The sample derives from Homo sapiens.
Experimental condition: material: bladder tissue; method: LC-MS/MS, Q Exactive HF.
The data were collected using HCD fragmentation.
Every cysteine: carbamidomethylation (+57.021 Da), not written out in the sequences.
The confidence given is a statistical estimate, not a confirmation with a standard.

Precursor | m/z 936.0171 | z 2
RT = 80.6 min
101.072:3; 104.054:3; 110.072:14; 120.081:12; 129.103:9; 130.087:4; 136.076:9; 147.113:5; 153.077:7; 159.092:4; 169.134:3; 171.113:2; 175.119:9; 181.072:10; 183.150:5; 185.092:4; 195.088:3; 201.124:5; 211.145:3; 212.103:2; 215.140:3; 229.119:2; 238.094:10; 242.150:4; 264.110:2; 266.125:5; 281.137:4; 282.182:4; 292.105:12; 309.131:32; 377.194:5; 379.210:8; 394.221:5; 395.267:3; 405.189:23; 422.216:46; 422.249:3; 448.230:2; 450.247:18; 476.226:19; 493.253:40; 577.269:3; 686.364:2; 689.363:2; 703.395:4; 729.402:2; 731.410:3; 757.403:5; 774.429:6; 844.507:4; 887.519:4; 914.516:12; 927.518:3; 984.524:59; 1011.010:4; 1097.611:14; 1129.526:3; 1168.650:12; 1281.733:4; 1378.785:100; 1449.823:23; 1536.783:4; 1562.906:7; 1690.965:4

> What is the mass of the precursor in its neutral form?
The neutral mass is 1870.020 Da, from (m/z − 1.00728) × 2.

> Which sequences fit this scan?
[Carbamyl]-HGALAPLAIPSAAAAAAAAGR
Conf.: confident

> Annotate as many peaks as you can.
imm. H at 110.072, a_1 at 153.077, y_1 at 175.119, b_1 at 181.072, internal-PL-CO at 183.150, internal-PS at 185.092, internal-PL at 211.145, b_2 at 238.094, internal-GAL at 242.150, a_3 at 281.137, internal-LAP at 282.182, b_3 at 309.131, a_4 at 394.221, internal-LAPL at 395.267, b_4 at 422.216, b_5 at 493.253, b_7 at 703.395, y_9 at 729.402, b_8 at 774.429, b_9 at 887.519, y_12 at 984.524, y_13 at 1097.611, y_14 at 1168.650, y_15 at 1281.733, y_16 at 1378.785, y_17 at 1449.823, y_18 at 1562.906, y_20 at 1690.965

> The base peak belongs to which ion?
m/z 1378.785 is assigned as y_16, that is, the last 16 residues (PLAIPSAAAAAAAAGR), charge 1+.